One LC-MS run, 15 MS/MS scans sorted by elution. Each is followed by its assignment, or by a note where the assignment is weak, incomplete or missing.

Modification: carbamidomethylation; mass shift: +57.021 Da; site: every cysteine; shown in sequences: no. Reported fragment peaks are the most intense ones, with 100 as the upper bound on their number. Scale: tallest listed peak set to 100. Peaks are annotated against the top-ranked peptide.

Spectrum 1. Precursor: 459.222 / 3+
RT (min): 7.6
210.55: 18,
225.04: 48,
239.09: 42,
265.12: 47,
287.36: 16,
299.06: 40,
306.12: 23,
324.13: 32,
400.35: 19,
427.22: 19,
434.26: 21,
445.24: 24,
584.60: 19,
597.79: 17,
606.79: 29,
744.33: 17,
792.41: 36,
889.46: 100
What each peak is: 434.26 (y3) | 792.41 (y7) | 889.46 (y8) | 445.24 (y8^2) | 606.79 (y11^2) | 597.79 (y11-H2O^2) | 265.12 (a2) | 306.12 (internal-EGH-H2O) | 324.13 (internal-EGH)
Best candidate: YEGHPAEGTK(+72.02)SK
Confidence in the match: very low, 30%
Lower-ranked matches: YEGHPAEGTKSK(+72.02) - very low, 5%
The fragments leave the site open.

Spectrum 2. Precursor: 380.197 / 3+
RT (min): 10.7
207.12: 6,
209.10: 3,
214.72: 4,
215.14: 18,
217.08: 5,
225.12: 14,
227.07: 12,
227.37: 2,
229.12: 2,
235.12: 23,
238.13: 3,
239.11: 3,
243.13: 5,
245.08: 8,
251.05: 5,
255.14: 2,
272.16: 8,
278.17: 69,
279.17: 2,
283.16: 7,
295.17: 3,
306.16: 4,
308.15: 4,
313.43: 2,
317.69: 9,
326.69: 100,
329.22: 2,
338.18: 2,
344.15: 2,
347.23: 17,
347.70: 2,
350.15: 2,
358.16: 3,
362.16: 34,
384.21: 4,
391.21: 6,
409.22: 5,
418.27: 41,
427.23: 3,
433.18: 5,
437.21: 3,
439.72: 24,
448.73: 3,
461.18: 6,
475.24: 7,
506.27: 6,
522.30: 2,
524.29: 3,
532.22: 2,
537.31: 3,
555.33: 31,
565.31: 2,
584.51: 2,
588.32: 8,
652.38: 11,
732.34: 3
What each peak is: 347.23 (y2) | 418.27 (y3) | 555.33 (y4) | 278.17 (y4^2) | 652.38 (y5) | 326.69 (y5^2) | 384.21 (y6^2) | 448.73 (y7^2) | 243.13 (b2) | 329.22 (y2-H2O) | 537.31 (y4-H2O) | 439.72 (y7-H2O^2) | 225.12 (b2-H2O) | 215.14 (a2) | 207.12 (internal-PH-CO) | 209.10 (internal-HA) | 217.08 (internal-ED-CO) | 227.07 (internal-ED-H2O) | 235.12 (internal-PH) | 245.08 (internal-ED) | 272.16 (internal-AK(+72.02)) | 306.16 (internal-PHA) | 350.15 (internal-DPH) | 358.16 (internal-LED) | 409.22 (internal-HAK(+72.02)) | 506.27 (internal-PHAK(+72.02))
Best candidate: ELEDPHAK(+72.02)K
Confidence in the match: fairly high, 85%
Lower-ranked matches: ELEDPHAKK(+72.02) - very low, 5%
The fragments leave the site open.
Elemental formula: C49H79N13O18
Calculated monoisotopic mass: 1137.5666 Da
Bonds covered: 6 of 8
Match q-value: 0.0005

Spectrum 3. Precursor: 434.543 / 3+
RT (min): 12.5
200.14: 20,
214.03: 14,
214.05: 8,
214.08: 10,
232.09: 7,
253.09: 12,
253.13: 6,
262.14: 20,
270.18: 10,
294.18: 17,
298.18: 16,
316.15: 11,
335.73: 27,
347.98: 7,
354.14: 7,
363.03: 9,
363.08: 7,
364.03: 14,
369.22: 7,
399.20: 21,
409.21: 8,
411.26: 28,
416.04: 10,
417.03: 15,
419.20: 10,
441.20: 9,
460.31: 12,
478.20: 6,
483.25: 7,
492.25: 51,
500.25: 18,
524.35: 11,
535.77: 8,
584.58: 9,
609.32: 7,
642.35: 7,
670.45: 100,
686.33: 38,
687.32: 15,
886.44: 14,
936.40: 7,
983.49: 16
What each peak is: 262.14 (y2) | 399.20 (y3) | 500.25 (y4) | 686.33 (y5) | 886.44 (y6) | 983.49 (y7) | 492.25 (y7^2) | 535.77 (y8^2) | 232.09 (b3) | 483.25 (y7-H2O^2) | 214.08 (b3-H2O) | 354.14 (internal-THD)
Best candidate: SGSSPK(+72.02)WTHDK
Confidence in the match: fairly high, 90%
Elemental formula: C56H84N16O20
Calculated monoisotopic mass: 1300.6048 Da
Bonds covered: 7 of 10
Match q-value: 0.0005

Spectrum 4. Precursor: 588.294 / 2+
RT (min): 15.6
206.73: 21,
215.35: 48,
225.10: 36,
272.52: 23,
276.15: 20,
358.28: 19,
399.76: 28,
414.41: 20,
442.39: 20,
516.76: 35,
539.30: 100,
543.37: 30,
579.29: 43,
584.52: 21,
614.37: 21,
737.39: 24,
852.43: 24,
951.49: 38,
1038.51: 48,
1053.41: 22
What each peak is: 737.39 (y5) | 852.43 (y6) | 951.49 (y7) | 1038.51 (y8) | 225.10 (b2) | 579.29 (p-H2O^2)
Best candidate: HSVDFK(+72.02)QSR
Confidence in the match: fairly high, 90%
Elemental formula: C50H78N16O17
Calculated monoisotopic mass: 1174.5731 Da
Bonds covered: 4 of 8
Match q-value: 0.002

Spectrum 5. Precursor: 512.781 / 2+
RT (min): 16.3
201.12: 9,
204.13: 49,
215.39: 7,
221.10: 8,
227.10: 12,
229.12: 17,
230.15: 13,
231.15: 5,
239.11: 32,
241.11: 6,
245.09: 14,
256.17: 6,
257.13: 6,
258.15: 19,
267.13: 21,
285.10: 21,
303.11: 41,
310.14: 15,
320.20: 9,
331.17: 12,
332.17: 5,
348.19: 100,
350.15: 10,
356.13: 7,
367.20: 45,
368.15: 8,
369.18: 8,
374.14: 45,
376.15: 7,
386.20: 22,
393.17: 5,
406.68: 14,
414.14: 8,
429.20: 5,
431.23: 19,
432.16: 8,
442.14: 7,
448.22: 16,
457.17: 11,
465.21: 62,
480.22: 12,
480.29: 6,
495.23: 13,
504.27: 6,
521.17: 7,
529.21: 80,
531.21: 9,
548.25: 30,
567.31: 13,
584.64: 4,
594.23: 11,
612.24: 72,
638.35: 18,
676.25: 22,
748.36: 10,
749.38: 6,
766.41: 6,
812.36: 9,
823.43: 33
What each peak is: 204.13 (y2) | 367.20 (y3) | 480.29 (y4) | 567.31 (y5) | 638.35 (y6) | 766.41 (y7) | 823.43 (y8) | 258.15 (b2) | 386.20 (b3) | 749.38 (y7-NH3) | 369.18 (b3-NH3) | 230.15 (a2) | 257.13 (internal-GQA)
Best candidate: K(+72.02)GQASLYGK selected as M+1
Confidence in the match: fairly high, 90%
Elemental formula: C45H74N12O15
Calculated monoisotopic mass: 1022.5397 Da
Bonds covered: 7 of 8
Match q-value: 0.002

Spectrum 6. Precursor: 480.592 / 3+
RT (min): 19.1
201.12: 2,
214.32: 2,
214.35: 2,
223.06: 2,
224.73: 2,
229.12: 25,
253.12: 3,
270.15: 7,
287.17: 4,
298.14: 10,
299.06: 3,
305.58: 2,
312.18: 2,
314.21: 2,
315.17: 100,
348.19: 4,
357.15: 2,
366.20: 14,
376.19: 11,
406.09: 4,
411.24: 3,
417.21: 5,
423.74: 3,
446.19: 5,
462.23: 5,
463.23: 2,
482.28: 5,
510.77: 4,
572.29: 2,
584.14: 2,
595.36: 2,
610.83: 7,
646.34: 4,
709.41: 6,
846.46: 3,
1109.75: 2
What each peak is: 312.18 (y2) | 411.24 (y3) | 482.28 (y4) | 595.36 (y5) | 709.41 (y6) | 846.46 (y7) | 423.74 (y7^2) | 510.77 (y9^2) | 610.83 (y10^2)
Best candidate: AFK(+72.02)SSHNLAVHR selected as M+1
Confidence in the match: low, 40%

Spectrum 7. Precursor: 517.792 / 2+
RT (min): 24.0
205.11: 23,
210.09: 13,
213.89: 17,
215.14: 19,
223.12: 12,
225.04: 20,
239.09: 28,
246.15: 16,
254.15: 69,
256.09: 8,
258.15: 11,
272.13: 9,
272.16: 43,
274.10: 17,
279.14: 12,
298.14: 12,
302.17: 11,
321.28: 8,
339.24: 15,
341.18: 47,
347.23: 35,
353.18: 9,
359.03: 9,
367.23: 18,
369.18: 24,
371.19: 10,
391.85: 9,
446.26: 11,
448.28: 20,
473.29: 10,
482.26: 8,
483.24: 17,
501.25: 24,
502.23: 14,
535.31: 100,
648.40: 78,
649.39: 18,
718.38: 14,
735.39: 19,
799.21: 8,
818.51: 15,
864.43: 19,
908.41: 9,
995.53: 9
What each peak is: 347.23 (y2) | 448.28 (y3) | 535.31 (y4) | 648.40 (y5) | 818.51 (y7) | 274.10 (b3) | 256.09 (b3-H2O) | 369.18 (b4-H2O) | 482.26 (b5-H2O) | 258.15 (internal-SGL) | 302.17 (internal-IST)
Best candidate: ESGLISTK(+72.02)K
Confidence in the match: low, 60%
Lower-ranked matches: ESGLISTKK(+72.02) - very low, 10%
The fragments leave the site open.

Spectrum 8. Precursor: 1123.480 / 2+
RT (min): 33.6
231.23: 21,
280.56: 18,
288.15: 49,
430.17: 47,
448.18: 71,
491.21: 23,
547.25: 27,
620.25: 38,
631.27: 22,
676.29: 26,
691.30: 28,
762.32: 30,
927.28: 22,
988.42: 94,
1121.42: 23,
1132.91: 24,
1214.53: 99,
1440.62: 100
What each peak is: 491.21 (y5) | 620.25 (y6) | 691.30 (y7) | 762.32 (y8) | 988.42 (y10) | 1214.53 (y12) | 1440.62 (y14) | 288.15 (b2) | 448.18 (b3) | 547.25 (b4) | 676.29 (b5) | 430.17 (b3-H2O)
Best candidate: K(+72.02)SCVEEPEPEPEAAEGDGDK selected as M+1
Confidence in the match: fairly high, 90%
Elemental formula: C91H141N23O41S
Calculated monoisotopic mass: 2243.9376 Da
Bonds covered: 11 of 19
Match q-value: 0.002

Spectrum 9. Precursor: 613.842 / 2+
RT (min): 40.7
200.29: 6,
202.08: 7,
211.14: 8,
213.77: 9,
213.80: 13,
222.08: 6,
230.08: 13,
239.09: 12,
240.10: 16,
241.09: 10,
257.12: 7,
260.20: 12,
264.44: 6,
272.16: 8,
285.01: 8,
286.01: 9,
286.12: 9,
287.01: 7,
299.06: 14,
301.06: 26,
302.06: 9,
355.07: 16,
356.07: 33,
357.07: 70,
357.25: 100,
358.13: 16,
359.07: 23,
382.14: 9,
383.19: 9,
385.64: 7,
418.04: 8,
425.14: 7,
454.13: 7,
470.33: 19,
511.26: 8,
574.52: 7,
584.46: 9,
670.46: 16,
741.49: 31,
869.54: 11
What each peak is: 260.20 (y2) | 357.25 (y3) | 470.33 (y4) | 670.46 (y5) | 741.49 (y6) | 869.54 (y7) | 230.08 (b2) | 358.13 (b3) | 202.08 (a2)
Best candidate: NDQQAK(+72.02)IPLK
Confidence in the match: fairly high, 90%
Elemental formula: C53H91N15O18
Calculated monoisotopic mass: 1225.6667 Da
Bonds covered: 7 of 9
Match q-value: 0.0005

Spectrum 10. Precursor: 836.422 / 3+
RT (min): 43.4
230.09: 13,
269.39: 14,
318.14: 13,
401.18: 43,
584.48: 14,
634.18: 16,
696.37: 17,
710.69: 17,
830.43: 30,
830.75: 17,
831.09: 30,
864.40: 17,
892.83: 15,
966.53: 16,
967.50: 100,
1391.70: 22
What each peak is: no assignments
Best candidate: not identified

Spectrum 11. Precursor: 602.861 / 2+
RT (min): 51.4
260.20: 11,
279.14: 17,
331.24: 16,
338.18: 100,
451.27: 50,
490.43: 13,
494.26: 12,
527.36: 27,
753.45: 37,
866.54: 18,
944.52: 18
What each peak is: 260.20 (y2) | 331.24 (y3) | 527.36 (y5) | 753.45 (y7) | 866.54 (y8) | 338.18 (b2) | 451.27 (b3) | 944.52 (b8) | 494.26 (internal-PEPVA)
Best candidate: K(+72.02)HLPEPVAIK selected as M+1
Confidence in the match: fairly high, 90%
Elemental formula: C56H94N14O15
Calculated monoisotopic mass: 1202.7023 Da
Bonds covered: 5 of 9
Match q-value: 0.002

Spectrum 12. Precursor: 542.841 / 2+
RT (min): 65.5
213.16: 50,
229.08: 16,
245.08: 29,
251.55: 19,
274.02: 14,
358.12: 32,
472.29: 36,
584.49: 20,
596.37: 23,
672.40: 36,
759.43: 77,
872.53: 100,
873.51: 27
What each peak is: 472.29 (y3) | 672.40 (y5) | 759.43 (y6) | 872.53 (y7) | 213.16 (b2)
Best candidate: LVLSSLPK(+72.02)R
Confidence in the match: fairly high, 90%
Elemental formula: C49H89N13O14
Calculated monoisotopic mass: 1083.6652 Da
Bonds covered: 4 of 8
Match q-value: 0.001

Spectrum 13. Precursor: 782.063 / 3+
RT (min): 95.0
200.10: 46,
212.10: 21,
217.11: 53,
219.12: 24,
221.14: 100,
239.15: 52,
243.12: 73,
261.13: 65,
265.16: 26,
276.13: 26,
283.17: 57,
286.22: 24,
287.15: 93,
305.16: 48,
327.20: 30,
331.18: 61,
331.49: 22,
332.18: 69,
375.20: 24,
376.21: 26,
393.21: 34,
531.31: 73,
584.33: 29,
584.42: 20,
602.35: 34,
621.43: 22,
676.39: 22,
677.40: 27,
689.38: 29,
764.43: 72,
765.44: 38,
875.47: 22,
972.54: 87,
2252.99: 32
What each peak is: 531.31 (y4) | 602.35 (y5) | 689.38 (y6) | 972.54 (y9) | 276.13 (b2) | 584.33 (y5-H2O) | 327.20 (internal-VAVG)
Best candidate: FQYCVAVGAQTFPSVSAPSK(+72.02)K
Confidence in the match: very low, 30%
Lower-ranked matches: FQYCVAVGAQTFPSVSAPSKK(+72.02) - very low, 10%
The fragments leave the site open.

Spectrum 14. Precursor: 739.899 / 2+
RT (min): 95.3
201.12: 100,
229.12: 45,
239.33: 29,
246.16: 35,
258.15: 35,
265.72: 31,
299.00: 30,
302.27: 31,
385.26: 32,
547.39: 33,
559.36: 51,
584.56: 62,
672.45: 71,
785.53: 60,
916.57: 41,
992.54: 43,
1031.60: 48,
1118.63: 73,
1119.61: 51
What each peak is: 246.16 (y2) | 559.36 (y4) | 672.45 (y5) | 785.53 (y6) | 916.57 (y7) | 1031.60 (y8) | 1118.63 (y9)
Best candidate: ATSTSDMLLK(+72.02)LAR
Confidence in the match: medium, 75%

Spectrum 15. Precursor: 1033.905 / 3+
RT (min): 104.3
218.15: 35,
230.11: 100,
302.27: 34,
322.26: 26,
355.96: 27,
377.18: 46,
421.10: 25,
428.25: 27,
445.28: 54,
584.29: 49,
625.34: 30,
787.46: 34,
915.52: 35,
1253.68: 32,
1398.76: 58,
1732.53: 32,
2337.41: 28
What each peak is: 218.15 (y2) | 445.28 (y4) | 787.46 (y7) | 915.52 (y8) | 1398.76 (y13) | 230.11 (b2) | 377.18 (b3) | 428.25 (y4-NH3) | 1253.68 (y11-NH3)
Best candidate: TQFLTTPISQAQK(+72.02)LAGAQQVQTQIQVAK selected as M+1
Confidence in the match: low, 40%

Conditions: The specimen is from Homo sapiens. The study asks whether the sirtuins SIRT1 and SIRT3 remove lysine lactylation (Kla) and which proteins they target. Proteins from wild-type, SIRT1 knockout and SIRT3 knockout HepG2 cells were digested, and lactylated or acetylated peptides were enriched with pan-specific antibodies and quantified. Sample details: strain: HepG2; material: cells; health: hepatoblastoma; genotype: wild type; extract: lysine lactylation peptide enrichment (pan anti-Kla). Digestion protease: trypsin. Instrument and fragmentation method: Q Exactive HF, HCD.